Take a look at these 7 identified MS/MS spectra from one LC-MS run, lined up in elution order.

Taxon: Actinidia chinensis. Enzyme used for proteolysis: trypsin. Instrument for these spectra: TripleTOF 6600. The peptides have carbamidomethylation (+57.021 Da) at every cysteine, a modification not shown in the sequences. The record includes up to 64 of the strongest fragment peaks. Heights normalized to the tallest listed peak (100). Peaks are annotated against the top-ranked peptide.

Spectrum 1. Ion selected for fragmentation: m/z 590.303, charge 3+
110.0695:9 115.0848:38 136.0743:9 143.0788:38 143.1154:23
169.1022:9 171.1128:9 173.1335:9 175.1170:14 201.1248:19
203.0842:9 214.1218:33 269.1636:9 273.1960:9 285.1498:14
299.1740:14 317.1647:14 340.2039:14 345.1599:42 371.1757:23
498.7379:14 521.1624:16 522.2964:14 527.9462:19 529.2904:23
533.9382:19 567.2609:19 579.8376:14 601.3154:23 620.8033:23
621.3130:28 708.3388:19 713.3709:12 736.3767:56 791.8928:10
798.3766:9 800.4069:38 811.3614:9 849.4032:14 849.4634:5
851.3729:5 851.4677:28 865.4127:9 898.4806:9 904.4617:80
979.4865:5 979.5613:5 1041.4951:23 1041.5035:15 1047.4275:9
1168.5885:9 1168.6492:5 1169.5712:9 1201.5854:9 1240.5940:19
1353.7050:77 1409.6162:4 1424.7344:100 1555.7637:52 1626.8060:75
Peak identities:
* 708.3388 = y_6
* 904.4617 = y_8 +PV
* 1041.5035 = y_9 +H
* 1169.5712 = y_10 +Q
* 1240.5940 = y_11 +A
* 620.8033 = y_11++
* 1353.7050 = y_12 +L
* 1424.7344 = y_13 +A
* 1555.7637 = y_14 +M
* 1626.8060 = y_15 +A
* 143.0788 = b_2 +AA
* 214.1218 = b_3 +A
* 345.1599 = b_4 +M
* 529.2904 = b_6 +AL
* 115.0848 = a_2
* 317.1647 = a_4
* 203.0842 = internal AM
* 110.0695 = immonium H
Peptide: AAAMALAQHPVVNSTCK
Estimated confidence: 90%
PTMs: only the fixed ones | Intensity explained: 52% | Measured neutral mass: 1767.887 Da

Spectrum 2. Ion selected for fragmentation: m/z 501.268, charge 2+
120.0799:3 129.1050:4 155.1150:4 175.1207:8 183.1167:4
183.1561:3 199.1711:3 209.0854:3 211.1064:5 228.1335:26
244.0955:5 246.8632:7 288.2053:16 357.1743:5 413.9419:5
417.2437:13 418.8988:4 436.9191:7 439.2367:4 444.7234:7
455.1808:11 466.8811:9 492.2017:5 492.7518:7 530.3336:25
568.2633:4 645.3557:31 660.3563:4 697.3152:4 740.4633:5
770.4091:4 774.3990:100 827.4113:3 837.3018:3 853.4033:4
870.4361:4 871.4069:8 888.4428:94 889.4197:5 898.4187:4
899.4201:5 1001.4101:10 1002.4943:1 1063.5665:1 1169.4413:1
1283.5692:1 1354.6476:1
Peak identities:
* 175.1207 = y_1 +R
* 288.2053 = y_2 +I
* 417.2437 = y_3 +E
* 530.3336 = y_4 +L
* 645.3557 = y_5 +D
* 774.3990 = y_6 +E
* 888.4428 = y_7 +N
* 444.7234 = y_7++
* 228.1335 = b_2 +IN
* 357.1743 = b_3 +E
* 827.4113 = b_7
* 870.4361 = y_7-H2O
* 871.4069 = y_7-NH3
* 211.1064 = b_2-NH3
* 455.1808 = b_4-NH3
* 568.2633 = b_5-NH3
* 492.7518 = parent-NH3++
Peptide: INEDLEIR
Estimated confidence: 99%
PTMs: none | Intensity explained: 75% | Measured neutral mass: 1000.521 Da

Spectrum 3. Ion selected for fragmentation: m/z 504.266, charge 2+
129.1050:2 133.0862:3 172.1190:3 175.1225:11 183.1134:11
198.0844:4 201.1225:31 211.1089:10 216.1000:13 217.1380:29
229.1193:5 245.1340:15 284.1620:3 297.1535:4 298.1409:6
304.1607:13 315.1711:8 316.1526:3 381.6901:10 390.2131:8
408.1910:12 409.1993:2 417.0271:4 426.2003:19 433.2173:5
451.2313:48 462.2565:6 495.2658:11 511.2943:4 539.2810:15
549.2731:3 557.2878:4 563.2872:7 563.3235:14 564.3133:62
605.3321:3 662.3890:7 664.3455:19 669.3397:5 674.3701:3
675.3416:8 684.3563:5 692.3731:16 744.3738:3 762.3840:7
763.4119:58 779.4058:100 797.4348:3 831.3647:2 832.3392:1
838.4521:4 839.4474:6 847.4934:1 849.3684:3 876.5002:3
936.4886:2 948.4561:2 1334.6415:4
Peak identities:
* 304.1607 = y_2 +ER
* 451.2313 = y_3 +F
* 564.3133 = y_4 +L
* 692.3731 = y_5 +Q
* 779.4058 = y_6 +S
* 390.2131 = y_6++
* 229.1193 = b_2 +EV
* 316.1526 = b_3 +S
* 557.2878 = b_5 +QL
* 433.2173 = y_3-H2O
* 674.3701 = y_5-H2O
* 675.3416 = y_5-NH3
* 762.3840 = y_6-NH3
* 381.6901 = y_6-NH3++
* 211.1089 = b_2-H2O
* 298.1409 = b_3-H2O
* 426.2003 = b_4-H2O
* 539.2810 = b_5-H2O
* 201.1225 = a_2
* 495.2658 = parent-H2O++
* 216.1000 = internal SQ
Peptide: EVSQLFER
Estimated confidence: 90%
PTMs: none | Intensity explained: 59% | Measured neutral mass: 1006.517 Da

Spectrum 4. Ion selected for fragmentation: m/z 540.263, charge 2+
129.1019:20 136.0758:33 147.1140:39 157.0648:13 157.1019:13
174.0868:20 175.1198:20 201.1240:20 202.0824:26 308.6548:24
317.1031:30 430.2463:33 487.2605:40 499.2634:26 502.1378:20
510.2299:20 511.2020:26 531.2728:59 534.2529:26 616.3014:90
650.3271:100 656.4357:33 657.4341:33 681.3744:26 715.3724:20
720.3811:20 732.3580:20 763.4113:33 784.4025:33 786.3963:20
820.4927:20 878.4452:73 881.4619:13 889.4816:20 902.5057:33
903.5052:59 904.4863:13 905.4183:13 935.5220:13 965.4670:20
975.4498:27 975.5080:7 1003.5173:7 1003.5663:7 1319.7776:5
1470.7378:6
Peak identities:
* 147.1140 = y_1 +K
* 430.2463 = y_3 +PW
* 487.2605 = y_4 +G
* 650.3271 = y_5 +Y
* 763.4113 = y_6 +L
* 878.4452 = y_7 +D
* 965.4670 = y_8 +S
* 202.0824 = b_2 +NS
* 317.1031 = b_3 +D
* 129.1019 = y_1-H2O
* 174.0868 = a_2
* 136.0758 = immonium Y
Peptide: NSDLYGPWK
Estimated confidence: 99%
PTMs: none | Intensity explained: 37% | Measured neutral mass: 1078.511 Da

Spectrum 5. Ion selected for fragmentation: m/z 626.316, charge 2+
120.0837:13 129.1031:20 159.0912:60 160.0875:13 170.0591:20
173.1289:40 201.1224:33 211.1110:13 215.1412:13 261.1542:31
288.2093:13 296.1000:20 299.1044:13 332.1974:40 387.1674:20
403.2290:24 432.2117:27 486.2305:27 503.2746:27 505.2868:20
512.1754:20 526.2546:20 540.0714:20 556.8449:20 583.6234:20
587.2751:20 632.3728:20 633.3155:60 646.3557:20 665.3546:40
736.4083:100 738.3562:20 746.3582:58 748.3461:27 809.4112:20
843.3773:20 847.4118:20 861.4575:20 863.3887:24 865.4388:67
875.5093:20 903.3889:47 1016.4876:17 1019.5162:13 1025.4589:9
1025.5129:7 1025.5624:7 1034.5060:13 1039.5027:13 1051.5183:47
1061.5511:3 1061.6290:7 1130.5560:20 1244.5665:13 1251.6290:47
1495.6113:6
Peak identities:
* 261.1542 = y_2 +NK
* 332.1974 = y_3 +A
* 403.2290 = y_4 +A
* 665.3546 = y_6 +YV
* 736.4083 = y_7 +A
* 865.4388 = y_8 +E
* 1051.5183 = y_9 +W
* 526.2546 = y_9++
* 201.1224 = b_2 +SL
* 587.2751 = b_5 +WEA
* 129.1031 = y_1-H2O
* 1034.5060 = y_9-NH3
* 173.1289 = a_2
* 1251.6290 = parent
* 387.1674 = internal WEA
* 159.0912 = immonium W
Peptide: SLWEAYVAANK
Estimated confidence: 90%
PTMs: none | Intensity explained: 44% | Measured neutral mass: 1250.617 Da

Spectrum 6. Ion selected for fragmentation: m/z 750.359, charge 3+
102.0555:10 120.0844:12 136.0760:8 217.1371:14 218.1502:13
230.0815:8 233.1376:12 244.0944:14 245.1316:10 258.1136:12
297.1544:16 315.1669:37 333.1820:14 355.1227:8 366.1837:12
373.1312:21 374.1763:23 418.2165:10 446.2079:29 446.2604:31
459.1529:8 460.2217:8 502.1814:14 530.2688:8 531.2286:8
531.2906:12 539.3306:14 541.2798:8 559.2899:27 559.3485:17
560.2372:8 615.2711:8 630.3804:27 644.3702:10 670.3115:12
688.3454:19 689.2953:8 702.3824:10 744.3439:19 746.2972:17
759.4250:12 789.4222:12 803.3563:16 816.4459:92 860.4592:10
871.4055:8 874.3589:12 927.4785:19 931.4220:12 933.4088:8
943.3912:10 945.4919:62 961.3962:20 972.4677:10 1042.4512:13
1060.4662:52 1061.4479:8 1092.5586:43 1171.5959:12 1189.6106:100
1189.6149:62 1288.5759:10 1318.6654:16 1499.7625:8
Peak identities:
* 218.1502 = y_2 +AK
* 333.1820 = y_3 +D
* 446.2604 = y_4 +L
* 559.3485 = y_5 +L
* 630.3804 = y_6 +A
* 759.4250 = y_7 +E
* 816.4459 = y_8 +G
* 945.4919 = y_9 +E
* 1092.5586 = y_10 +F
* 1189.6106 = y_11 +P
* 1318.6654 = y_12 +E
* 315.1669 = b_3 +VSQ
* 446.2079 = b_4 +M
* 559.2899 = b_5 +I
* 688.3454 = b_6 +E
* 803.3563 = b_7 +D
* 931.4220 = b_8 +Q
* 1060.4662 = b_9 +E
* 927.4785 = y_9-H2O
* 1171.5959 = y_11-H2O
* 297.1544 = b_3-H2O
* 541.2798 = b_5-H2O
* 1042.4512 = b_9-H2O
* 217.1371 = internal MI-CO
* 244.0944 = internal DQ
* 245.1316 = internal MI
* 374.1763 = internal MIE
* 460.2217 = internal SQMI
* 502.1814 = internal EDQE
* 560.2372 = internal PFEGE
* 102.0555 = immonium E
Peptide: VSQMIEDQEPFEGEALLDAK
Estimated confidence: 99%
PTMs: none | Intensity explained: 66% | Measured neutral mass: 2248.055 Da

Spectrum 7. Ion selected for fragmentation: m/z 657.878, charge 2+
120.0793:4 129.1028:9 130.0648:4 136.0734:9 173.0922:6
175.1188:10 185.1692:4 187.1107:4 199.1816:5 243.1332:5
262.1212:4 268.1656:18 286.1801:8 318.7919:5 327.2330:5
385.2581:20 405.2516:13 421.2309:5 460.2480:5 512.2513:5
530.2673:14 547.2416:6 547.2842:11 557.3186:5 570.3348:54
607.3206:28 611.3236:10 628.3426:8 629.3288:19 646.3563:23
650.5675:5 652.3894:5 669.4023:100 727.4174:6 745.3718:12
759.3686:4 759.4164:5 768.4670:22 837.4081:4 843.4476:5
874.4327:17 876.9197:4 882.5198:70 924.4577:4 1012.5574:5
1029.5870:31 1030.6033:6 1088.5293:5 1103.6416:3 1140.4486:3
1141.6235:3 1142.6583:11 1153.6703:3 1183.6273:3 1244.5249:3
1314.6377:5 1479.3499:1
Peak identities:
* 175.1188 = y_1 +R
* 385.2581 = y_3 +PL
* 570.3348 = y_5 +GQ
* 669.4023 = y_6 +V
* 768.4670 = y_7 +V
* 882.5198 = y_8 +N
* 1029.5870 = y_9 +F
* 1142.6583 = y_10 +L
* 173.0922 = b_2 +AT
* 286.1801 = b_3 +L
* 547.2842 = b_5 +FN
* 646.3563 = b_6 +V
* 652.3894 = y_6-NH3
* 1012.5574 = y_9-NH3
* 268.1656 = b_3-H2O
* 530.2673 = b_5-NH3
* 628.3426 = b_6-H2O
* 629.3288 = b_6-NH3
* 727.4174 = b_7-H2O
* 120.0793 = immonium F
Peptide: ATLFNVVGQPLR
Estimated confidence: 99%
PTMs: none | Intensity explained: 67% | Measured neutral mass: 1313.741 Da